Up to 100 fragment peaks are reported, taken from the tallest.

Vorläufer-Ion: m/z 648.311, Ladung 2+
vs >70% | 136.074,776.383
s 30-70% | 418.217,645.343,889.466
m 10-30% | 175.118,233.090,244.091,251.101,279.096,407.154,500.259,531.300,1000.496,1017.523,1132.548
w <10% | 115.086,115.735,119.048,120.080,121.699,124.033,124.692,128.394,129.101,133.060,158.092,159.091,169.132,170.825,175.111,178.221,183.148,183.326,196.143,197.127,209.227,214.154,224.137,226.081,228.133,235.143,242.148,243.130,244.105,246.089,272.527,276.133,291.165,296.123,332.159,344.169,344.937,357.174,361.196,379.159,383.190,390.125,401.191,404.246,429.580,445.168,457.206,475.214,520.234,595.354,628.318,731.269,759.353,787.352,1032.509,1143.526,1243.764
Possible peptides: {"YDQLMNLGWR": 0.99}
Calculated mass: 1294.6128 Da
Matched intensity: 78%
Bonds covered: 9 of 9
Source protein: NADH-quinone oxidoreductase subunit H (nuoH, A5FKK0)
Protein positions: 313-322
Organism: Flavobacterium johnsoniae
Order taken from the database: none
Peak annotations: 136.074 is immonium Y | 158.092 is y1-17 | 159.091 is immonium W | 175.118 is y1 | 214.154 is internal QL-28 | 228.133 is internal NL | 242.148 is internal QL | 244.091 is internal DQ | 244.105 is internal GW | 246.089 is internal MN | 251.101 is a2 | 279.096 is b2 | 344.169 is y2-17 | 357.174 is internal DQL | 361.196 is y2 | 379.159 is a3 | 390.125 is b3-17 | 401.191 is y3-17 | 407.154 is b3 | 418.217 is y3 | 520.234 is b4 | 531.300 is y4 | 628.318 is y5-17 | 645.343 is y5 | 759.353 is y6-17 | 776.383 is y6 | 889.466 is y7 | 1000.496 is y8-17 | 1017.523 is y8 | 1132.548 is y9

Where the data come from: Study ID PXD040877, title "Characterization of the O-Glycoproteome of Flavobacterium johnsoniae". Source species: Flavobacterium johnsoniae UW101. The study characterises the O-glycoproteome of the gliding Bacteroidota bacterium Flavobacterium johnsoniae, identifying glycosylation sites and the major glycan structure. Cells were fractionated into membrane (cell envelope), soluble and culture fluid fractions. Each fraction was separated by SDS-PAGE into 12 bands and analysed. Digest: trypsin. Spectra were acquired on Orbitrap Fusion Lumos.